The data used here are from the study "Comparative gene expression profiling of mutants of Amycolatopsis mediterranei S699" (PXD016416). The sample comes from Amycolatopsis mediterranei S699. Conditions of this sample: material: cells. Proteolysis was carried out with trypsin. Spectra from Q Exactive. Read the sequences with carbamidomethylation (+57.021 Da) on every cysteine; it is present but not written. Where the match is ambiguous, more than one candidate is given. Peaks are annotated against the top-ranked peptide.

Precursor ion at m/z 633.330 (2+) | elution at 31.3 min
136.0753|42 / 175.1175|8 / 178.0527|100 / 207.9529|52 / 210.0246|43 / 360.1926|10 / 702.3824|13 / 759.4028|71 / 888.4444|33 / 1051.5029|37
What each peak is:
- 175.1175: y1 +R
- 702.3824: y7
- 759.4028: y8 +G
- 888.4444: y9 +E
- 1051.5029: y10 +Y
- 136.0753: Y immonium
Rank 1: LTYEGGGATIQR (highly likely)
Modified residues: none
Calculated monoisotopic mass: 1264.6412 Da
Share of listed intensity explained: 50%
Backbone bonds with an ion: 5 of 11
Protein's organism: Amycolatopsis mediterranei
Stretches of unproven order: L1-T2, G6-Q11